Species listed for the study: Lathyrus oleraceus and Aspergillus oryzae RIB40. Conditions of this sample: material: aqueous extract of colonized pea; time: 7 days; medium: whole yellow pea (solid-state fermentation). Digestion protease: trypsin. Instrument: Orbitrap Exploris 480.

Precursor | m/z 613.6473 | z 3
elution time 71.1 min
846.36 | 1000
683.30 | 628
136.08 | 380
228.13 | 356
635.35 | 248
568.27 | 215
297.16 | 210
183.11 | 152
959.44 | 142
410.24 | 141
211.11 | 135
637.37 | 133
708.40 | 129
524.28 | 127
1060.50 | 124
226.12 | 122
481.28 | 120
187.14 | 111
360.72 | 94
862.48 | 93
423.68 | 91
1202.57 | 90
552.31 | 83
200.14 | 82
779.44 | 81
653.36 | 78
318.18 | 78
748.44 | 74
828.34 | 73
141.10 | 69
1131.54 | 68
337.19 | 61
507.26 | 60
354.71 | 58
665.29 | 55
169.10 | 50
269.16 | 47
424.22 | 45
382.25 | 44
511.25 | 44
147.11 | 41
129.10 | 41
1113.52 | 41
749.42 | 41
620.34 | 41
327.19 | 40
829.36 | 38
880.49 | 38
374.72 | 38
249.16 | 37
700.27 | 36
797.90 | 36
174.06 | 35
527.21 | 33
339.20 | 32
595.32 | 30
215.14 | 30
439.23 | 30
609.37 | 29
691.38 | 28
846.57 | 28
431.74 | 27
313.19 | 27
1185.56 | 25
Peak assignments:
147.11,y(1) +K
337.19,y(2) +W[Trp->Kynurenin]
169.10,y(2)++
424.22,y(3) +S
511.25,y(4) +S
568.27,y(5) +G
683.30,y(6) +D
846.36,y(7) +Y
423.68,y(7)++
959.44,y(8) +I
1060.50,y(9) +T
1131.54,y(10) +A
1202.57,y(11) +A
228.13,b(2) +LN
524.28,b(6)
637.37,b(7) +I
708.40,b(8) +A
779.44,b(9) +A
880.49,b(10) +T
129.10,y(1)-H2O
665.29,y(6)-H2O
828.34,y(7)-H2O
1113.52,y(10)-H2O
211.11,b(2)-NH3
507.26,b(6)-NH3
620.34,b(7)-NH3
691.38,b(8)-NH3
862.48,b(10)-H2O
200.14,a(2)
609.37,a(7)
187.14,internal TI-CO
215.14,internal TI
226.12,internal PAG
297.16,internal PAGA
313.19,internal AGAI
410.24,internal PAGAI
481.28,internal PAGAIA
136.08,immonium Y
Rank 1: LNPAGAIAATIYDGSSW[Trp->Kynurenin]K
Reliability: 90%
Mods: oxidation to kynurenine on W17
Chemical formula: C82H127N21O27
Intensity explained: 78%
Cleavages seen: 13 of 17
Protein match: SspA (sspA, C5H8J4)
Residues: 280-297
Organism: Aspergillus oryzae
Stretches of unproven order: L1-N2, P3-A6